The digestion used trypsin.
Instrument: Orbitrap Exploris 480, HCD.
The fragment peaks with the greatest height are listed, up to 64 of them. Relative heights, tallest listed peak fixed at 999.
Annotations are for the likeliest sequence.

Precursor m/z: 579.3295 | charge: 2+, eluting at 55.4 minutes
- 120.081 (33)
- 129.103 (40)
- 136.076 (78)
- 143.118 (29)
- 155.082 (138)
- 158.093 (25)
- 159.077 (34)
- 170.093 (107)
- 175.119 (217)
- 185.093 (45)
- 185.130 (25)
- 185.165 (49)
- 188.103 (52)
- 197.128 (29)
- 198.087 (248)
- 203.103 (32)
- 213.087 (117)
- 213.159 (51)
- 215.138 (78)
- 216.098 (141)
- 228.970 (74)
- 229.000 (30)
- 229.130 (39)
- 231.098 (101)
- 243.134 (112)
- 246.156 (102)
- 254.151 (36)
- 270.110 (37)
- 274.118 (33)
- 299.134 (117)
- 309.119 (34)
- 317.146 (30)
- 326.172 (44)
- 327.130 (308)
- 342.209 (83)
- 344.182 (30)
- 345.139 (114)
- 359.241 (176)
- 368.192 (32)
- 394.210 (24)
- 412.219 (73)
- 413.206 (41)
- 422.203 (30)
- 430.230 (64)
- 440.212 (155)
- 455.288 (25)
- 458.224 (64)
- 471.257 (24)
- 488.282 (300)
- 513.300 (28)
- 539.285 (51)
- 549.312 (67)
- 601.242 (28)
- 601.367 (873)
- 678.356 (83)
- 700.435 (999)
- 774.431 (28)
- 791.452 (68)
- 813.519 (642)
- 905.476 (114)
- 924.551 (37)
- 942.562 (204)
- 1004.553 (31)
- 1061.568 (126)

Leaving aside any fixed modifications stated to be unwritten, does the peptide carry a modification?
Yes. On the peptide: formylation on T8.

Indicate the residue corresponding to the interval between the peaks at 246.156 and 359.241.
For a gap of 113.085, the match is leucine or isoleucine (L/I), with residue mass 113.084.

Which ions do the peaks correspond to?
158.093 y1-NH3 | 159.077 internal-GT | 175.119 y1 | 185.130 internal-LA | 185.165 internal-LV-CO | 188.103 a3 | 198.087 b3-H2O | 203.103 internal-TE-CO | 213.087 internal-TE-H2O | 213.159 internal-LV | 215.138 internal-EL-CO | 216.098 b3 | 229.130 y2-NH3 | 231.098 internal-TE | 243.134 internal-EL | 246.156 y2 | 317.146 a4 | 326.172 internal-TEL-H2O | 327.130 b4-H2O | 342.209 y3-NH3 | 344.182 internal-TEL | 345.139 b4 | 359.241 y3 | 430.230 a5 | 440.212 b5-H2O | 455.288 internal-ELVL | 458.224 b5 | 471.257 y4-NH3 | 488.282 y4 | 513.300 y9-H2O²⁺ | 539.285 b6-H2O | 601.367 y5 | 700.435 y6 | 813.519 y7 | 924.551 y8-H2O | 942.562 y8

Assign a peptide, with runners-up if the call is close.
GGTELVLT[Formyl]LAR (0.90)

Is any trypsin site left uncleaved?
The peptide contains none.

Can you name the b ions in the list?
b3, b4 and b5.

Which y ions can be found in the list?
y1, y2, y3, y4, y5, y6, y7 and y8.

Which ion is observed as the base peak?
The peak at m/z 700.435 belongs to y6, i.e. the last 6 residues (VLTLAR), charge 1+.